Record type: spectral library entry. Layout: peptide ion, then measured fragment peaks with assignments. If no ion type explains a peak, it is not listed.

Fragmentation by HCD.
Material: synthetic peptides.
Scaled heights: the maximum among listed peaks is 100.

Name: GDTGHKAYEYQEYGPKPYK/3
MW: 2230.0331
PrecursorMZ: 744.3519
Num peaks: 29
129.102 6 y1-H2O
136.076 6 immonium Y
147.113 8 y1
407.229 22 y3
426.735 13 y7++
468.184 6 b5
555.280 6 y9++
561.744 14 b10++
596.283 6 b6
617.263 7 b11-NH3++
625.774 23 b11++
632.377 8 y5
636.817 16 y10++
687.002 100 y17+++
689.399 28 y6
690.293 36 b12++
738.350 59 p-H2O+++
738.681 96 p-NH3+++
771.828 20 b13++
800.335 9 b14++
818.384 14 y13++
852.464 28 y7
882.440 11 y14++
912.917 18 b16++
959.425 8 b9
981.504 22 y8
1042.973 19 b18++
1109.566 8 y9
1379.604 6 b12
Probability correct: 99%

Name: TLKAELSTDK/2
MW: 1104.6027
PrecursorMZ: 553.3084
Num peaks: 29
129.102 40 y1-H2O
130.087 2 y1-NH3
147.113 8 y1
187.144 44 a2
215.139 17 b2
242.186 2 int. LK
262.140 5 y2
343.235 4 b3
363.187 3 y3
396.260 2 b4-H2O
414.271 8 b4
437.238 2 y8-H2O++
437.730 9 y8-NH3++
442.264 1 int. LKAE
446.243 100 y8++
450.220 7 y4
502.785 13 y9++
543.315 5 b5
544.304 17 p-H2O++
545.294 1 y5-H2O
563.303 9 y5
656.400 3 b6
692.346 15 y6
743.427 1 b7
745.374 5 y7-H2O
763.384 56 y7
873.466 2 y8-H2O
891.479 48 y8
959.506 6 b9
Probability correct: 99%